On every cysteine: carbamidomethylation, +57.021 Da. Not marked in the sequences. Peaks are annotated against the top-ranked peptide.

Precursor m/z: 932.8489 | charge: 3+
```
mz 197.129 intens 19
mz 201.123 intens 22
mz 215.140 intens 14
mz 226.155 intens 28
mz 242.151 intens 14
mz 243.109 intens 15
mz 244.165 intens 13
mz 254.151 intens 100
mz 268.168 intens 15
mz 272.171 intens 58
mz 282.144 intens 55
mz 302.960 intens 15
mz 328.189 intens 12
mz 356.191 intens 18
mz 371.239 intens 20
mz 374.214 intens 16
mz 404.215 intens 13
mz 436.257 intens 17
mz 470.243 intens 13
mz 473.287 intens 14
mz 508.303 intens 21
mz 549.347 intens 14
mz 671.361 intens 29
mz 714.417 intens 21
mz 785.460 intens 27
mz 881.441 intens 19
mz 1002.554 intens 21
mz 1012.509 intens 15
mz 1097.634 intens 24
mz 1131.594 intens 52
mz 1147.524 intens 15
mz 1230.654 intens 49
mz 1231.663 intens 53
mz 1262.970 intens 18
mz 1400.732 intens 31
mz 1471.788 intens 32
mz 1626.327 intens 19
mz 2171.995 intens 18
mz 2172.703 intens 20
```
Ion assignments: y2 = 272.171, y3 = 371.239, y4 = 508.303, y5 = 671.361, y8 = 1002.554, y9 = 1131.594, y10 = 1230.654, y13 = 1471.788, b3 = 254.151, a3 = 226.155, PV internal = 197.129, QL internal = 242.151, NQ internal = 243.109, NQL internal = 356.191, y10 iso1 = 1231.663
Call: GPVIDFLNNQLLAAVVEAFLYHVPR with an M+1 precursor (90%)
Formula: C132H203N33O34
Backbone bonds with an ion: 9 of 24
Species: Homo sapiens
Order not shown by the fragments: G1-V3, I4-L12, A13-V15, A18-L20, P24-R25

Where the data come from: Source organism: Homo sapiens. The protease used was trypsin. Fragmentation was done with HCD.